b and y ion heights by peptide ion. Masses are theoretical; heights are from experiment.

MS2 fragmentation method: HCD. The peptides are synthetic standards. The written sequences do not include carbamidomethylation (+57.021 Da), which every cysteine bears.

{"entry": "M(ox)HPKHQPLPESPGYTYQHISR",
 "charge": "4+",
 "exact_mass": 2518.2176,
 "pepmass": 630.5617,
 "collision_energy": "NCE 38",
 "mz_values": [175.1190, 262.1510, 285.1016, 375.2350, 388.1870, 436.7134, 493.2555, 510.2493, 512.2939, 562.7778, 606.3032, 611.3042, 640.3525, 647.3082, 654.8202, 767.8679, 775.3668, 803.4158, 904.4636, 1067.5269, 1124.5483, 1221.6011, 1308.6332, 1437.6757],
 "intensity_values": [600, 482, 897, 592, 163, 146, 183, 128, 983, 183, 122, 997, 557, 118, 540, 223, 262, 860, 999, 186, 502, 940, 411, 138],
 "ann": ["y1", "y2", "b2", "y3", "b6^2+", "b7^2+", "b8^2+", "b4", "y4", "y9^2+", "b10^2+", "y10^2+", "y5", "b5", "y11^2+", "y13^2+", "b6", "y6", "y7", "y8", "y9", "y10", "y11", "y12"]}

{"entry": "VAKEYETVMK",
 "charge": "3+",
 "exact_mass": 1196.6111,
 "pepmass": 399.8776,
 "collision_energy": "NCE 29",
 "mz_values": [147.1128, 171.1128, 239.6383, 278.1533, 299.2078, 377.2217, 411.2056, 428.2504, 478.2694, 514.2601, 549.7786, 591.3137, 607.3120, 720.3563, 770.3753, 821.4039, 899.4179, 1027.5128],
 "intensity_values": [659, 141, 19, 974, 35, 295, 13, 104, 541, 412, 437, 77, 198, 49, 468, 88, 999, 13],
 "ann": ["y1", "b2", "y4^2+", "y2", "b3", "y3", "b7^2+", "b4", "y4", "y8^2+", "y9^2+", "b5", "y5", "b6", "y6", "b7", "y7", "y8"]}

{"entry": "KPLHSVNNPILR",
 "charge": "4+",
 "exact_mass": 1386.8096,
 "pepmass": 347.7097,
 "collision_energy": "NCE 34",
 "mz_values": [175.1190, 226.1550, 238.6526, 249.6736, 282.1686, 288.2030, 306.6950, 331.7029, 339.2391, 388.7243, 401.2871, 445.7458, 476.2980, 498.3398, 563.3300, 662.3984, 776.4413, 890.4843],
 "intensity_values": [999, 24, 11, 157, 22, 874, 26, 27, 23, 137, 339, 114, 43, 162, 22, 29, 34, 15],
 "ann": ["y1", "b2", "b4^2+", "y4^2+", "b5^2+", "y2", "y5^2+", "b6^2+", "b3", "b7^2+", "y3", "b8^2+", "b4", "y4", "b5", "b6", "b7", "b8"]}

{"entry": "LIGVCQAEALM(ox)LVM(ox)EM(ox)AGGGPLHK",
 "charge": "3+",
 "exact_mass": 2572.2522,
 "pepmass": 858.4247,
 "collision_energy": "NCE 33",
 "mz_values": [147.1128, 227.1754, 284.1717, 284.1969, 494.3085, 551.3300, 580.2654, 665.3729, 736.4100, 742.3916, 883.4454, 916.4412, 942.4713, 951.9597, 1012.4880, 1145.5386, 1159.5234, 1258.5918, 1371.6759, 1518.7113],
 "intensity_values": [139, 263, 60, 999, 77, 33, 58, 169, 124, 34, 83, 48, 106, 70, 81, 44, 142, 73, 66, 55],
 "ann": ["y1", "b2", "y2", "b3", "y4", "y5", "y11^2+", "y7", "y8", "b7", "y9", "y17^2+", "b9", "y18^2+", "y10", "y21^2+", "y11", "y12", "y13", "y14"]}

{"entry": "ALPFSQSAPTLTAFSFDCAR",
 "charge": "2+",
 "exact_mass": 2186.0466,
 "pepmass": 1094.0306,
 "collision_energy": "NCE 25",
 "mz_values": [175.1190, 282.1812, 406.1867, 516.2817, 644.3402, 668.2820, 731.3723, 755.3141, 802.4094, 879.9094, 902.3825, 973.4196, 1001.9700, 1058.5121, 1074.4673, 1113.5939, 1187.5514, 1288.5990, 1385.6519, 1432.7471, 1456.6890, 1543.7209, 1671.7795, 1758.8115],
 "intensity_values": [20, 22, 38, 17, 35, 20, 58, 79, 161, 41, 59, 84, 999, 25, 143, 28, 28, 16, 828, 19, 138, 166, 49, 41],
 "ann": ["y1", "b3", "y3", "b5", "b6", "y5", "b7", "y6", "b8", "y16^2+", "y7", "y8", "y18^2+", "y19^2+", "y9", "b11", "y10", "y11", "y12", "b14", "y13", "y14", "y15", "y16"]}